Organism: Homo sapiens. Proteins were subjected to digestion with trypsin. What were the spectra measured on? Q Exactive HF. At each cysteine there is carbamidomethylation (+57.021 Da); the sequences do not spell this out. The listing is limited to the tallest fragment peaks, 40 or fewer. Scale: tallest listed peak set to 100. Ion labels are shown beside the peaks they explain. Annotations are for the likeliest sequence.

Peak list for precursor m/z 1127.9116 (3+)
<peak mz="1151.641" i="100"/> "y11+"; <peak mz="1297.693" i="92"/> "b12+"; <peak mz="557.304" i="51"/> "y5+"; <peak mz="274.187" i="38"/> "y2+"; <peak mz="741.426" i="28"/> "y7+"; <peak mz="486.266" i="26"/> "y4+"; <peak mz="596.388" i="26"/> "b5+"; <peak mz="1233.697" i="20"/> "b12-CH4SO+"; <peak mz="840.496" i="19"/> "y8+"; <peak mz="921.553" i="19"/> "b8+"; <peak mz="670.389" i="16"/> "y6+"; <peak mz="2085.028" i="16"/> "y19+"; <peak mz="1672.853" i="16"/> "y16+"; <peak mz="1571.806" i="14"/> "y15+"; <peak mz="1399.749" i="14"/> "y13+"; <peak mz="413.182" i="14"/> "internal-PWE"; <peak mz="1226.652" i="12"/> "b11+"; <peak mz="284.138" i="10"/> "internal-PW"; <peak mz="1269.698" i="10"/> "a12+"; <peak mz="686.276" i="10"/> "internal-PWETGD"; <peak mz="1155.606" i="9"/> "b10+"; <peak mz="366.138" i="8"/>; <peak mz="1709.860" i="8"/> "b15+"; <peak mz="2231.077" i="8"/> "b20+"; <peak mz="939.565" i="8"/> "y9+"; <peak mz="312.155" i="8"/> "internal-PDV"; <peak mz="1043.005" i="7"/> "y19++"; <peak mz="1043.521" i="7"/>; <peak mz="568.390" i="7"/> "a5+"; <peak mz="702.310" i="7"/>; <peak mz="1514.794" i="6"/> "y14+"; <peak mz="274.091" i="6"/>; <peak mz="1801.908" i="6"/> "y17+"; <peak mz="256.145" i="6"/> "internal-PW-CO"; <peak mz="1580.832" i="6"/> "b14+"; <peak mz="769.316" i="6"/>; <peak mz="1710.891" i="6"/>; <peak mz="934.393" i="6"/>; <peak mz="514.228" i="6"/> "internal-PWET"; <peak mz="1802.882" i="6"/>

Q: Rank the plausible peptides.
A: RVINLPLDSM(ox)AAPWETGDTFPDVVAIAPDVR
Confidence: very high

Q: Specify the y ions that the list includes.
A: y2, y4, y5, y6, y7, y8, y9, y11, y13, y14, y15, y16, y17 and y19.

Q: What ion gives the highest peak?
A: m/z: 1151.641 | Ion: y11+ | Description: the last 11 residues (PDVVAIAPDVR), charge 1+

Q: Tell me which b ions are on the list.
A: b5, b8, b10, b11, b12, b14, b15 and b20.

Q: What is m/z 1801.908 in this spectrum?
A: The identity of the m/z 1801.908 peak is y17+: the last 17 residues (ETGDTFPDVVAIAPDVR), charge 1+.